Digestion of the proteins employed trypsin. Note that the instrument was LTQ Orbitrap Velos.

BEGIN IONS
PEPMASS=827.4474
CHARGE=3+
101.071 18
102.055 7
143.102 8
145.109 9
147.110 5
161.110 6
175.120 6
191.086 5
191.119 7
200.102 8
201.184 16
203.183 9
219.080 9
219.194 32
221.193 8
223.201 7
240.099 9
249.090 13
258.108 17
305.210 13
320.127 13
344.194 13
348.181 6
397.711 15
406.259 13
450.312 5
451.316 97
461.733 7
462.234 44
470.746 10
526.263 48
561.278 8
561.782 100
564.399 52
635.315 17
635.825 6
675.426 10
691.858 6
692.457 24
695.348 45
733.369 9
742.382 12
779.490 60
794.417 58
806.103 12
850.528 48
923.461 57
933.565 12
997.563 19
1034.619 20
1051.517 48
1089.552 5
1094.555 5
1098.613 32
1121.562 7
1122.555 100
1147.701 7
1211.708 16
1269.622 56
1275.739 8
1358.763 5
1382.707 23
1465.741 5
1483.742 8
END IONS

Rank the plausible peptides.
#1 (itraq8)-TSSN(deam)VEQAFLTM(ox)ASQIK(itraq8), highly likely, 95%

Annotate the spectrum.
451.316 (y1), 564.399 (y2), 692.457 (y3), 779.490 (y4), 850.528 (y5), 997.563 (y6), 1098.613 (y7), 1358.763 (y9), 406.259 (b1), 695.348 (b4), 794.417 (b5), 923.461 (b6), 1051.517 (b7), 1122.555 (b8), 1269.622 (b9), 1382.707 (b10), 1483.742 (b11), 675.426 (y3-NH3), 933.565 (y6-CH4SO), 1147.701 (y8-CH4SO), 1465.741 (b11-H2O), 1094.555 (a8), 806.103 (prec-CH4SO+++), 191.086 (int. M(ox)A-CO), 200.102 (int. QA), 219.080 (int. M(ox)A), 240.099 (int. EQ-H2O), 249.090 (int. TM(ox)), 258.108 (int. EQ), 320.127 (int. TM(ox)A), 101.071 (Q immonium), 102.055 (E immonium), 305.210 (intact tag)